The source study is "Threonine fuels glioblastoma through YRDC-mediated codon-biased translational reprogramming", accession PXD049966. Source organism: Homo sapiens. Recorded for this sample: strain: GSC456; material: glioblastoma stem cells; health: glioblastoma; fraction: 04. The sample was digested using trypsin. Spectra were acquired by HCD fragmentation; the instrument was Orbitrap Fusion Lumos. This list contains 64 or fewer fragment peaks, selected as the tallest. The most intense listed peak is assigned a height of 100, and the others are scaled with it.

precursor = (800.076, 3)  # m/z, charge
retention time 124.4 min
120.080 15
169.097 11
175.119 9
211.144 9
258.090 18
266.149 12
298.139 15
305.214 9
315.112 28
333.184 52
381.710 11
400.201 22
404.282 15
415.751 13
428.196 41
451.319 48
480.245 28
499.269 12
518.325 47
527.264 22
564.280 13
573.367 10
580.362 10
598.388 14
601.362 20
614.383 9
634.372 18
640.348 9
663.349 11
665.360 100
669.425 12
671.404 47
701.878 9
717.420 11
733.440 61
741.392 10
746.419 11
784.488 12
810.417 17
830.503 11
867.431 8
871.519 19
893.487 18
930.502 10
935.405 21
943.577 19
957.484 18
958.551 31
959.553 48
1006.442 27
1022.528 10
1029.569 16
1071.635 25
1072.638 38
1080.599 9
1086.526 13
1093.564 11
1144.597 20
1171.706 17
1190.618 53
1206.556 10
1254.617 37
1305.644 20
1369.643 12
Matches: {"(tmtpro)-VNM(ox)PPAVDPAEFFVLM(ox)ER": "99%"}
Mods: a TMTpro tag on the N-terminus, oxidation on M3 and oxidation on M16; Formula: C102[13C]7H169N23[15N]2O31S2; Calculated monoisotopic mass: 2397.2033 Da; Backbone bonds with an ion: 12 of 17; Protein match: Small ribosomal subunit protein mS26 (MRPS26, Q9BYN8); Residues: 42-59; Order not shown by the fragments: P4-A6, P9-A10, L15-E17
Explained peaks:
mz,ion
175.119,y1
564.280,y4
663.349,y5
810.417,y6
957.484,y7
1086.526,y8
1254.617,y10
1369.643,y11
867.431,y15++
404.282,b1
518.325,b2
665.360,b3
930.502,b6
1029.569,b7
1144.597,b8
746.419,y6-CH4SO
893.487,y7-CH4SO
1022.528,y8-CH4SO
1093.564,y9-CH4SO
1190.618,y10-CH4SO
1305.644,y11-CH4SO
601.362,b3-CH4SO
1080.599,b8-CH4SO
266.149,int. PPA
298.139,int. PAE
480.245,int. PPAVD
120.080,immonium F
305.214,cleaved tag
Further peaks fit a co-eluting peptide: (tmtpro)-VQGGALEDSQLVAGVAFK(tmtpro) (3+), giving y1 451.319, y2 598.388, y3 669.425, b5 717.420, b6 830.503, b7 959.553